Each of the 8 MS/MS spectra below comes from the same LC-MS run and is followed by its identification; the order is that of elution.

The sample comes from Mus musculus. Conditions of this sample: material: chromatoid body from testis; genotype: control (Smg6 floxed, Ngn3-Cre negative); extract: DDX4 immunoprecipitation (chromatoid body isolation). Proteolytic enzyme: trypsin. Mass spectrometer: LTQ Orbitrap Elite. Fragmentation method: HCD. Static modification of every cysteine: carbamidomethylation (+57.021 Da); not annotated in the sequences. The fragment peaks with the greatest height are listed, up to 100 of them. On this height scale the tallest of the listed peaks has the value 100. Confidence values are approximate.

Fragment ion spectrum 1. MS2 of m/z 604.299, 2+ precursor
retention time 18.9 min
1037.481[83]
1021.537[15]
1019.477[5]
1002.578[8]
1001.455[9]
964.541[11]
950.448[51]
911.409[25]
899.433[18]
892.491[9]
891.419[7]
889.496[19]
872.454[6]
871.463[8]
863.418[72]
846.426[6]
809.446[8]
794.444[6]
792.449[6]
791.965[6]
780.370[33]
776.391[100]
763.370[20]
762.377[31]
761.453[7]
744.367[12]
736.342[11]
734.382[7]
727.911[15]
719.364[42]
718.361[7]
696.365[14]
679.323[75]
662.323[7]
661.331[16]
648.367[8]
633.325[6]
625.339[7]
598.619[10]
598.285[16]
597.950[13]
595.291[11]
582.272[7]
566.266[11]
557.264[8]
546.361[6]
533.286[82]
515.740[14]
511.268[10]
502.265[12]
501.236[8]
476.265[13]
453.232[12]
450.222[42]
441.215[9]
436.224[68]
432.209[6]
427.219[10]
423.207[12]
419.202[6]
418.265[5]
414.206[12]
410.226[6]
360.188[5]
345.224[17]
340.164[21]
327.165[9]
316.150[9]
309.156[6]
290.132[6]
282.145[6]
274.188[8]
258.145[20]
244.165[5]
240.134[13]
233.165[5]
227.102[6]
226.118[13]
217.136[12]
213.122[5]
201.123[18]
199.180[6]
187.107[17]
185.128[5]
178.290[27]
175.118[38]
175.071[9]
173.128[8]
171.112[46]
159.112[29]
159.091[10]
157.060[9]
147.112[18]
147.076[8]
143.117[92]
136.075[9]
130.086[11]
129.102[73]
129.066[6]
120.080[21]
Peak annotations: 175.12 y1 +R; 274.19 y2 +V; 345.22 y3 +A; 476.27 y4 +M; 533.29 y5 +G; 719.36 y6 +W; 360.19 y6++; 776.39 y7 +G; 863.42 y8 +S; 950.45 y9 +S; 1037.48 y10 +S; 171.11 b2 +GL; 258.15 b3 +S; 432.21 b5 +SS; 423.21 y8-H2O++; 1019.48 y10-H2O; 240.13 b3-H2O; 327.17 b4-H2O; 143.12 a2; 595.29 precursor-H2O++; 147.08 internal SS-CO; 157.06 internal SS-H2O; 173.13 internal LS-CO; 175.07 internal SS; 201.12 internal LS; 159.09 Imm-W
Candidate peptides:
#1 GLSSSGWGMAVR | confident, 99%
Explained intensity: 43% | Bond coverage: 10 of 11 | Protein's organism: Mus musculus

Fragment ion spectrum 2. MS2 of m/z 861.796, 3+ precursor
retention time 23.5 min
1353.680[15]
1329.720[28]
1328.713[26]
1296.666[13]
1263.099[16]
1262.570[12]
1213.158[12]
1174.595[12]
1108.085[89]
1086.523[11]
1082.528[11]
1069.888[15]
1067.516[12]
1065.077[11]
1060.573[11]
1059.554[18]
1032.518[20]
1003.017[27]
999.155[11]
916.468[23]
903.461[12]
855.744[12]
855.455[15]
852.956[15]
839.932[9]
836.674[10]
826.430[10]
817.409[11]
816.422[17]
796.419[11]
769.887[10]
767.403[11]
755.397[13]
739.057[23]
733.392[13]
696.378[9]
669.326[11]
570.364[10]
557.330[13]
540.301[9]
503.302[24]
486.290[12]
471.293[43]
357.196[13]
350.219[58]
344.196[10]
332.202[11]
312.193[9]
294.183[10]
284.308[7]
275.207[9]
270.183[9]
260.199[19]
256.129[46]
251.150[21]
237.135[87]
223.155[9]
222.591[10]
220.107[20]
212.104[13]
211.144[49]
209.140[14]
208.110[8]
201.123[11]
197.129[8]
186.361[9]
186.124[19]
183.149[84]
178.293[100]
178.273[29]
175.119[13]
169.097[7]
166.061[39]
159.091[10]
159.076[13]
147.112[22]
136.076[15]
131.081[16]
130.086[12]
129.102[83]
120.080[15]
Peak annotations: 147.11 y1 +K; 275.21 y2 +K; 503.30 y4 +PM; 1328.71 y12; 1003.02 y18++; 1059.55 y19++ +L; 1108.09 y20++ +P; 1213.16 y22++ +PL; 159.08 b2 +SA; 256.13 b3 +P; 129.10 y1-H2O; 130.09 y1-NH3; 796.42 b16-NH3++; 852.96 b17-NH3++; 1032.52 b20-NH3++; 131.08 a2; 294.18 internal PLT-H2O; 312.19 internal PLT; 357.20 internal PMK; 540.30 internal PLTVE; 120.08 Imm-F; 1329.72 y12 M+1
Candidate peptides:
#1 SAPLPLTVEEFAPAKGITEEPMKK | probable, 90%
Explained intensity: 32% | Bond coverage: 9 of 23 | Protein's organism: Mus musculus
Probably co-isolated: VHLVGIDIFTGKKYEDICPSTHNMDVPNIK (4+, m/z 860.94): 237.14 b2; 260.20 y2; 350.22 b3; 471.29 y4; 570.36 y5; 816.42 y7

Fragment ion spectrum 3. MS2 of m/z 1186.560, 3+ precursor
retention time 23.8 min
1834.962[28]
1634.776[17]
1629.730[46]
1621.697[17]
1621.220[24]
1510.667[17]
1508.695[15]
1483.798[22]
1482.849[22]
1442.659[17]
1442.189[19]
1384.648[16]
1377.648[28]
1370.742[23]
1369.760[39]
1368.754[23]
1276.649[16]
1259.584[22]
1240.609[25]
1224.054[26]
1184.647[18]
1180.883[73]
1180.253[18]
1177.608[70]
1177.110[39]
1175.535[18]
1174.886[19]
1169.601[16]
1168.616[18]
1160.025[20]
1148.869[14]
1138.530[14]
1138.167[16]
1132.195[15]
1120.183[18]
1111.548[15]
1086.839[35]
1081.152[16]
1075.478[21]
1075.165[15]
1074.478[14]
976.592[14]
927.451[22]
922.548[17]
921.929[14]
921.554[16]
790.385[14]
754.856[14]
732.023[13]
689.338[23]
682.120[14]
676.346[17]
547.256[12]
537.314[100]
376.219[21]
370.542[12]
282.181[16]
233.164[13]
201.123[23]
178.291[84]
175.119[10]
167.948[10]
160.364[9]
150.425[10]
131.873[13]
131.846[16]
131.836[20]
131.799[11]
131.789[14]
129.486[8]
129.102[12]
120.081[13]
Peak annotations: 376.22 y3 +TQK; 676.35 y5 +HY; 790.39 y6 +N; 927.45 y7 +H; 1111.55 y9 +AL; 1240.61 y10 +E; 1377.65 y11 +H; 689.34 y11++; 1508.70 y12 +M; 754.86 y12++; 1629.73 y27++; 1086.84 y27+++; 1148.87 y29+++ +SV; 201.12 b2 +LS; 1224.05 b21++; 1259.58 b22++ +A; 1384.65 b24++ +LH; 129.10 y1-H2O; 1621.22 y27-NH3++; 282.18 b3-H2O; 1180.88 precursor-NH3+++; 120.08 Imm-F
Candidate peptides:
#1 LSVPTSEWQRGDVFTCSVMHEALHNHYTQK | probable, 90%
Explained intensity: 33% | Bond coverage: 12 of 29
Probably co-isolated: AMTKDNNLLGKFDLTGIPPAPR (2+, m/z 1185.14): 175.12 y1; 537.31 y5; 547.26 b5; 921.55 y9; 1368.75 y13

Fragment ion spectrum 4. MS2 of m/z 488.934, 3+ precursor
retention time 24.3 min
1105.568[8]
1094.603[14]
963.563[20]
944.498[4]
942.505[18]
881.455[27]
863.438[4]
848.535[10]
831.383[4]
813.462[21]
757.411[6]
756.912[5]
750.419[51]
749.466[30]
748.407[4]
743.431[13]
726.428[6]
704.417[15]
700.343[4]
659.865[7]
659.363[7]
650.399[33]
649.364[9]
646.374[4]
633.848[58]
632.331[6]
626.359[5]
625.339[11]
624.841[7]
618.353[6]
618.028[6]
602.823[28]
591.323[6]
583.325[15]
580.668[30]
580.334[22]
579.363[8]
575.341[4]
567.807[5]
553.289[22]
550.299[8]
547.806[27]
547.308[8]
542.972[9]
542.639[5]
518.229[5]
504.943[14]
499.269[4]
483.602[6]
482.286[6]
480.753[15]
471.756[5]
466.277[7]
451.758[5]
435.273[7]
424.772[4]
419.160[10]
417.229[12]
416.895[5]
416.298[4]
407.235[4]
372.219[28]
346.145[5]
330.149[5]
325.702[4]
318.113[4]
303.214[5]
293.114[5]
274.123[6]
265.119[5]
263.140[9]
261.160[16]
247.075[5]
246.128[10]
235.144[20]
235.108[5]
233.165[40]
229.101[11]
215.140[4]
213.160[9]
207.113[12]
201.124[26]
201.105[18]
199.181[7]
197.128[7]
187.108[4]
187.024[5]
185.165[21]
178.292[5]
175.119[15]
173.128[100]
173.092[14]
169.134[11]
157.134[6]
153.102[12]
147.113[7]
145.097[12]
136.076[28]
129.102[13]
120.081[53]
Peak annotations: 147.11 y1 +K; 303.21 y2 +R; 466.28 y3 +Y; 579.36 y4 +L; 726.43 y5 +F; 813.46 y6 +S; 407.24 y6++; 942.51 y7 +E; 471.76 y7++; 1105.57 y8 +Y; 553.29 y8++; 602.82 y9++ +V; 659.36 y10++ +L; 261.16 b2 +FL; 129.10 y1-H2O; 233.17 a2; 120.08 Imm-F; 136.08 Imm-Y; 659.87 y10++ M+1
Candidate peptides:
#1 FLVYESFLYRK | confident, 99%
Explained intensity: 23% | Bond coverage: 10 of 10 | Protein's organism: Mus musculus
Probably co-isolated: TVTAMDVVYALKR (3+, m/z 489.61): 175.12 y1; 201.12 b2; 416.30 y3; 650.40 y5; 749.47 y6; 848.54 y7; 963.56 y8; 1094.60 y9

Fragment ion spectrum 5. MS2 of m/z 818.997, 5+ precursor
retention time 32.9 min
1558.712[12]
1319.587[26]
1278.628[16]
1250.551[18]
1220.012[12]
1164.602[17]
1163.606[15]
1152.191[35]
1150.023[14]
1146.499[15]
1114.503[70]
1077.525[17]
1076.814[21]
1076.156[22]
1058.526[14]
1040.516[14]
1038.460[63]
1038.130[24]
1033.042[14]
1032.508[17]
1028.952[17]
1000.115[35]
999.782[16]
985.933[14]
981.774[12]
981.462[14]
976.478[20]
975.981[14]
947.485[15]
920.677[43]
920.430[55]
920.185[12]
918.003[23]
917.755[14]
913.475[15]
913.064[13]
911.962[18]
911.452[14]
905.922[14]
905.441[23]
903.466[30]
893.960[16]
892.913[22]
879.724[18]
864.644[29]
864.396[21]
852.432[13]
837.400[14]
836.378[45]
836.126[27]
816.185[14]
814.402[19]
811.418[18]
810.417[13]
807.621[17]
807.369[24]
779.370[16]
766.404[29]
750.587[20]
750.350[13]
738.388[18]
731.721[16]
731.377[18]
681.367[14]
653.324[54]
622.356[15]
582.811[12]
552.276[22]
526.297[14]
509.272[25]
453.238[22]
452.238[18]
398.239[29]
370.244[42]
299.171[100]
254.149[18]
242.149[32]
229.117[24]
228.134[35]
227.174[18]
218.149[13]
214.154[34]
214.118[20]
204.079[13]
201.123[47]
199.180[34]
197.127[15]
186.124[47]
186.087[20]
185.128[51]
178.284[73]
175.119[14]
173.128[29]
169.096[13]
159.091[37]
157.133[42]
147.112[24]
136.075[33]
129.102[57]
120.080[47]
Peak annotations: 147.11 y1 +K; 218.15 y2 +A; 552.28 y6; 653.32 y7 +T; 766.40 y8 +L; 903.47 y9 +H; 452.24 y9++; 1163.61 y11 +FL; 185.13 b2 +LA; 299.17 b3 +N; 398.24 b4 +V; 526.30 b5 +Q; 129.10 y1-H2O; 201.12 y2-NH3; 509.27 b5-NH3; 622.36 b6-NH3; 157.13 a2; 370.24 a4; 242.15 internal GAI; 120.08 Imm-F; 136.08 Imm-Y; 1164.60 y11 M+1
Candidate peptides:
#1 LANVQLLDIDGGFVHSDGAISCHDMFDFLHLTGGGYAK | probable, 90%
Explained intensity: 30% | Bond coverage: 11 of 37 | Protein's organism: Mus musculus

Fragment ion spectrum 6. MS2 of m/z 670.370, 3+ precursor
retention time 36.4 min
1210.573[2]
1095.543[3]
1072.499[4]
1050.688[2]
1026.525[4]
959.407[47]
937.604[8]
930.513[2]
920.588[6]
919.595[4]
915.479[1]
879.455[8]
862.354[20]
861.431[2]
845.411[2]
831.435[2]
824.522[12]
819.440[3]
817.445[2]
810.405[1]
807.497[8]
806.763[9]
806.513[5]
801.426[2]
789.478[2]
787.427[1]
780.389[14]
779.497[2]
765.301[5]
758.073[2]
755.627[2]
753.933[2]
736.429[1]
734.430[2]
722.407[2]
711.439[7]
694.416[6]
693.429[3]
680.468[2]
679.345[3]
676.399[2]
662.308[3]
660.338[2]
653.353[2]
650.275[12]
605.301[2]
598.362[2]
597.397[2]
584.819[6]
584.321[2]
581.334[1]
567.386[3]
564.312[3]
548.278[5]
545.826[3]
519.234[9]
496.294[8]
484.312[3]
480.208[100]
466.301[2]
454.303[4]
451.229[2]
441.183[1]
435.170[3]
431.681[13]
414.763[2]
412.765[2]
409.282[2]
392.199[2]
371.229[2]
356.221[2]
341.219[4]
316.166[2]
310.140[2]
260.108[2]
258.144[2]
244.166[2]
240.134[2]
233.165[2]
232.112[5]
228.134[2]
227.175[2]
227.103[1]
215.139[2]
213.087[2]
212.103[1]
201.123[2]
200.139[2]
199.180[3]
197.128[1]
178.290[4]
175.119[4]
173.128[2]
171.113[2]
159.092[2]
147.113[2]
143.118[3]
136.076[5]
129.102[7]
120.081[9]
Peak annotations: 175.12 y1 +R; 519.23 y4 +PCS; 650.28 y5 +M; 765.30 y6 +D; 862.35 y7 +P; 431.68 y7++; 959.41 y8 +P; 480.21 y8++; 1072.50 y9 +I; 171.11 b2 +LG; 258.14 b3 +S; 371.23 b4 +I; 484.31 b5 +L; 597.40 b6 +L; 711.44 b7 +N; 824.52 b8 +I; 937.60 b9 +L; 1050.69 b10 +I; 240.13 b3-H2O; 466.30 b5-H2O; 693.43 b7-H2O; 694.42 b7-NH3; 806.51 b8-H2O; 807.50 b8-NH3; 919.60 b9-H2O; 920.59 b9-NH3; 143.12 a2; 173.13 internal SI-CO; 199.18 internal IL-CO; 200.14 internal LN-CO; 201.12 internal SI; 213.09 internal PD; 227.18 internal IL; 228.13 internal LN; 310.14 internal PPD; 341.22 internal LLN; 441.18 internal PPDM; 454.30 internal ILLN
Candidate peptides:
#1 LGSILLNILIPPDMPCSR | confident, 99%
Explained intensity: 64% | Bond coverage: 14 of 17 | Protein's organism: Mus musculus

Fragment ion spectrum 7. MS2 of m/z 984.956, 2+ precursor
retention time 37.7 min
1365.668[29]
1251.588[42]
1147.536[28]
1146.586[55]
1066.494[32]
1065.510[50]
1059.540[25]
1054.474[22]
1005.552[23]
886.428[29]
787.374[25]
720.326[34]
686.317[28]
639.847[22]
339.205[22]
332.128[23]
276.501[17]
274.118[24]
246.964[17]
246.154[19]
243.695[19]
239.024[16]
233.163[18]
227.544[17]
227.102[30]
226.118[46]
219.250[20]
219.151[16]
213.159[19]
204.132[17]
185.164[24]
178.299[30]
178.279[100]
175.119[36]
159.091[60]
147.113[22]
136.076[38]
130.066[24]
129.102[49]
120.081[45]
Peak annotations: 147.11 y1 +K; 204.13 y2 +G; 720.33 y6; 1065.51 y9 +TMI; 1251.59 y10 +W; 274.12 b2 +WS; 129.10 y1-H2O; 332.13 internal MEA; 159.09 Imm-W
Candidate peptides:
#1 WSMEALWTMIDCLQGK | probable, 90%
Explained intensity: 26% | Bond coverage: 6 of 15 | Protein's organism: Mus musculus

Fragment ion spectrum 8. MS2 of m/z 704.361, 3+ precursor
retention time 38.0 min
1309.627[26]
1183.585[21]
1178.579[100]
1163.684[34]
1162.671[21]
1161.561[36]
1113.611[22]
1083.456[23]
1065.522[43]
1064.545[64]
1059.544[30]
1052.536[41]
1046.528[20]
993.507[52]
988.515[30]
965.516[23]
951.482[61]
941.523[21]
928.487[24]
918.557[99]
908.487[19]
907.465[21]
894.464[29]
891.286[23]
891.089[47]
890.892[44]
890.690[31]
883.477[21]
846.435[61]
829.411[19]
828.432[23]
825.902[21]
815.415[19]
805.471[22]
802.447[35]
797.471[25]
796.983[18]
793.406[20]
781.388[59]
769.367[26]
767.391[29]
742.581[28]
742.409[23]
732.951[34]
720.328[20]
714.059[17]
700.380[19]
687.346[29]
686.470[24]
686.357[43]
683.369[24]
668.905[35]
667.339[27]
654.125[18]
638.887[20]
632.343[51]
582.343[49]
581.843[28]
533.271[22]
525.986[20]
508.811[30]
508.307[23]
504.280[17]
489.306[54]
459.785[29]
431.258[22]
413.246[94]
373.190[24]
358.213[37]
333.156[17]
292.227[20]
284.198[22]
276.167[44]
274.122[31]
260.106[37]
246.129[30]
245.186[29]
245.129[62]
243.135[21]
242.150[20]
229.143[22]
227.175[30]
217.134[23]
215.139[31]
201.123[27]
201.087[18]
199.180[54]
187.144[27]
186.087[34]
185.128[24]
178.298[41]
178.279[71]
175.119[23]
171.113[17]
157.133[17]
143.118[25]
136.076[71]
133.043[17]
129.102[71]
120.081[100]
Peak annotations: 175.12 y1 +R; 276.17 y2 +T; 504.28 y4 +LD; 667.34 y5 +Y; 781.39 y6 +N; 894.46 y7 +I; 951.48 y8 +G; 1052.54 y9 +T; 1183.59 y10 +M; 815.42 b8; 928.49 b9 +I; 1059.54 b10 +M; 136.08 Imm-Y
Candidate peptides:
#1 SGLTVEDLIMTGINYLDTR | probable, 90%
Explained intensity: 14% | Bond coverage: 10 of 18 | Protein's organism: Mus musculus